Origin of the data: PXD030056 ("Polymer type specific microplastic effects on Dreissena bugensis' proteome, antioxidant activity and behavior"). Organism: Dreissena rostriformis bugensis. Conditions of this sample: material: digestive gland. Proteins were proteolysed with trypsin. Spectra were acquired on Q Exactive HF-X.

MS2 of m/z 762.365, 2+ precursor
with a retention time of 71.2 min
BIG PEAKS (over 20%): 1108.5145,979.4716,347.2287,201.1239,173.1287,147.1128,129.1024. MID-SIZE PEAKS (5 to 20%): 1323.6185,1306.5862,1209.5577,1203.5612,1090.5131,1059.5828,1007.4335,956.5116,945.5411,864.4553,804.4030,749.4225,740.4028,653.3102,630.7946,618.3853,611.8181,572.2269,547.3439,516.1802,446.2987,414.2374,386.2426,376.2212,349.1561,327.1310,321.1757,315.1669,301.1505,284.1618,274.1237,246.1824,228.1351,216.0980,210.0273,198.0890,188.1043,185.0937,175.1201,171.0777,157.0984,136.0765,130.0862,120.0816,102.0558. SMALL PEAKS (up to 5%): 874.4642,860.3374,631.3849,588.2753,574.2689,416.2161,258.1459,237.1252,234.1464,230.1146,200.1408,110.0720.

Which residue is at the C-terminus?
Lysine, i.e. K.

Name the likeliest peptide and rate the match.
  SINTEDDMATVTVK (confidence 99%)

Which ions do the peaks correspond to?
* 147.11 = y1 +K
* 246.18 = y2 +V
* 347.23 = y3 +T
* 446.30 = y4 +V
* 547.34 = y5 +T
* 618.39 = y6 +A
* 749.42 = y7 +M
* 864.46 = y8 +D
* 979.47 = y9 +D
* 1108.51 = y10 +E
* 1209.56 = y11 +T
* 1323.62 = y12 +N
* 201.12 = b2 +SI
* 315.17 = b3 +N
* 416.22 = b4 +T
* 129.10 = y1-H2O
* 130.09 = y1-NH3
* 1090.51 = y10-H2O
* 1306.59 = y12-NH3
* 653.31 = y12-H2O 2+
* 173.13 = a2
* 188.10 = int(NT-CO)
* 198.09 = int(NT-H2O)
* 200.14 = int(IN-CO)
* 216.10 = int(NT)
* 228.14 = int(IN)
* 102.06 = imm E

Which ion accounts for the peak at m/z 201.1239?
It is b2 at m/z 201.1239: the first 2 residues (SI), charge 1+.

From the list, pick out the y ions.
y1, y2, y3, y4, y5, y6, y7, y8, y9, y10, y11 and y12.

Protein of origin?
CS domain-containing protein (DPMN_000799, A0A9D4RPT6, Dreissena polymorpha), residues 12 to 25.

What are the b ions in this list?
b2, b3 and b4.